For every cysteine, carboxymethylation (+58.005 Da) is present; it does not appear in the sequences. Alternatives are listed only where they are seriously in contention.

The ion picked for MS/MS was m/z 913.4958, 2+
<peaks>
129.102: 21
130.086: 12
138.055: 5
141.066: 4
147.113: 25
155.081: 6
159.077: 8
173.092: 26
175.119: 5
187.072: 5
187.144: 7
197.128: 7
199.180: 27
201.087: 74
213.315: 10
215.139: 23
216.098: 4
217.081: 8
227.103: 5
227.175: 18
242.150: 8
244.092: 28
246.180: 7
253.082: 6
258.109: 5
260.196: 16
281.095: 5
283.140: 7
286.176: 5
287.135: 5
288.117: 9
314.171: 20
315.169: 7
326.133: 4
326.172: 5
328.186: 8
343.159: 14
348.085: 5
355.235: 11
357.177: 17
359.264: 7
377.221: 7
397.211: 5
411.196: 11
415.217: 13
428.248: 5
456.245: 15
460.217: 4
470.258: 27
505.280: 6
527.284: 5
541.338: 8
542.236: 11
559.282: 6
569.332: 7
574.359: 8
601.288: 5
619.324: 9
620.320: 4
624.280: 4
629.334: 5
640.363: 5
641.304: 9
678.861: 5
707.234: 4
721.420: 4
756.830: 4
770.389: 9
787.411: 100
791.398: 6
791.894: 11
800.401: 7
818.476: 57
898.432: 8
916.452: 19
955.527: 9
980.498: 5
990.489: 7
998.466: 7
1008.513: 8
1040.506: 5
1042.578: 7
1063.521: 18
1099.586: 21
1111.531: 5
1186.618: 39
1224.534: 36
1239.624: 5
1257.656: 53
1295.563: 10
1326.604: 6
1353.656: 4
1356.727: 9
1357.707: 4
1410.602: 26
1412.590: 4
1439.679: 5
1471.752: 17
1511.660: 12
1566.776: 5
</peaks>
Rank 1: ILQDVASGSHPFSQVLK - 99%
Share of listed intensity explained: 43%
Bonds covered: 14 of 16
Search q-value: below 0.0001
Protein's organism: Callithrix jacchus
Order not fixed by the main ion series: S13-Q14
Fragment matches: 129.10 -> y1-H2O, 130.09 -> y1-NH3, 147.11 -> y1, 199.18 -> a2, 216.10 -> internal ASG, 227.18 -> b2, 260.20 -> y2, 343.16 -> internal QDV, 355.24 -> b3, 357.18 -> internal LQD, 359.26 -> y3, 428.25 -> internal SQVL, 456.25 -> internal LQDV, 460.22 -> internal PFSQ, 470.26 -> b4, 541.34 -> a5, 569.33 -> b5, 574.36 -> y5, 620.32 -> y12-H2O²⁺, 629.33 -> y12²⁺, 640.36 -> b6, 678.86 -> y13²⁺, 721.42 -> y6, 791.40 -> y15-H2O²⁺, 791.89 -> y15-NH3²⁺, 800.40 -> y15²⁺, 818.48 -> y7, 955.53 -> y8, 990.49 -> b10-H2O, 1008.51 -> b10, 1042.58 -> y9, 1099.59 -> y10, 1186.62 -> y11, 1239.62 -> y12-H2O, 1257.66 -> y12, 1356.73 -> y13, 1471.75 -> y14, 1566.78 -> b15

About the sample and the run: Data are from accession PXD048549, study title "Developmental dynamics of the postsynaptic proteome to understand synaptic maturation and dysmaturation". Species listed for the study: Callithrix jacchus and Mus musculus. Sample conditions: health: normal; time: adult; extract: postsynaptic density fraction. The proteins had been digested by trypsin. Spectra from Q Exactive HF-X, fragmentation method HCD.